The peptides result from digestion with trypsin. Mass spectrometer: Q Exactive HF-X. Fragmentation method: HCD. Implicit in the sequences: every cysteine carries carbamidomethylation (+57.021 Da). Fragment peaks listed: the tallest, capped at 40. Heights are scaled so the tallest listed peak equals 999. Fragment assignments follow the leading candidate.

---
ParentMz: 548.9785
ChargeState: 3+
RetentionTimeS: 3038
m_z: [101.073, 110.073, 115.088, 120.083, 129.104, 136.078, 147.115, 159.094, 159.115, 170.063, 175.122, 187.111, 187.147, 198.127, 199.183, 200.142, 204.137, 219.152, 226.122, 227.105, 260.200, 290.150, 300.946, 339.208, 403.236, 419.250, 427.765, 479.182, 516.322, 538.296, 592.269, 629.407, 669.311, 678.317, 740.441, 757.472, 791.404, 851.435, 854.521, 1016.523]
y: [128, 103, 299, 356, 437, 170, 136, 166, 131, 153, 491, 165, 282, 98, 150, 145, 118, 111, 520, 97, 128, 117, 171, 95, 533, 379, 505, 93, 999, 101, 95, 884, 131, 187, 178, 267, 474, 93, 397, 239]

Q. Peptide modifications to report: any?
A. No.

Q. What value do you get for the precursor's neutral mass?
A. It comes to 1643.914 Da, via (m/z − 1.00728) × 3.

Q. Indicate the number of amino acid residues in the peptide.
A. It contains 14 residues.

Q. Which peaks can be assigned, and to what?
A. imm(Q) (101.073), imm(Y) (136.078), y1 (175.122), int PQ-CO (198.127), b2 (200.142), int PQ (226.122), y2 (290.150), int LPQ (339.208), y3 (403.236), y7-NH3++ (419.250), y7++ (427.765), int YGEE (479.182), y4 (516.322), y5 (629.407), b6 (678.317), y6-NH3 (740.441), y6 (757.472), b7 (791.404), y7 (854.521), b9 (1016.523)

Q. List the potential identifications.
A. {"AKYGEELPQIIIDR": "99%"}

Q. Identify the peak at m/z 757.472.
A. You are looking at y6 at m/z 757.472, which corresponds to the last 6 residues (QIIIDR), charge 1+.